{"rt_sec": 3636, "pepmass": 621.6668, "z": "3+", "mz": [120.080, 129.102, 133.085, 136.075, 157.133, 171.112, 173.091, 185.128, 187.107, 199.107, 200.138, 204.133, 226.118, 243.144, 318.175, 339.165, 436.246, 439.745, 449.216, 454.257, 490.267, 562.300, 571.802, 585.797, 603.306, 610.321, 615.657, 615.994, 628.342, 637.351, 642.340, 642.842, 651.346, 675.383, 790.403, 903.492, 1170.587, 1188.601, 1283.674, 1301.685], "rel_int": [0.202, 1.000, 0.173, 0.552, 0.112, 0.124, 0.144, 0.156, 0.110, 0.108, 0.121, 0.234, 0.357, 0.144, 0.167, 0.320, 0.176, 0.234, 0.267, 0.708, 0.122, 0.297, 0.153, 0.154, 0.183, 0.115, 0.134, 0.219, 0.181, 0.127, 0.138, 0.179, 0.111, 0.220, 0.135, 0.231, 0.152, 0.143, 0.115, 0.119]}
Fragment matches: 136.075: Imm-Y | 173.091: a2 | 187.107: y2-NH3 | 204.133: y2 | 318.175: y3 | 449.216: y4 | 562.300: y5 | 585.797: b9-H2O++ | 615.657: parent-H2O+++ | 615.994: parent-NH3+++ | 642.340: b10-H2O++ | 642.842: b10-H2O++ 13C | 651.346: b10++ | 675.383: y6 | 1170.587: b9-H2O | 1188.601: b9 | 1283.674: b10-H2O | 1301.685: b10
Match: EAKIRYYTYLIMNKG, probability 90%
PTMs: none | Calculated mass: 1861.9760 Da | Precursor error: +1.4 ppm | Share of listed intensity explained: 40% | Bonds covered: 5 of 14 | Stretches of unproven order: E1-Y9, K14-G15

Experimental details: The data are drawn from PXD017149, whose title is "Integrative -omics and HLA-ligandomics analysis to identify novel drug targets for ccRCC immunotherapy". Sample organism: Homo sapiens. Conditions of this sample: material: tumor tissue; clinical group: clear cell renal cell carcinoma; extract: HLA class II peptides (Tü39 and L243 immunoprecipitation). Proteolytic digestion was not part of the sample preparation. The instrument in this experiment was LTQ Orbitrap; ions were fragmented by HCD.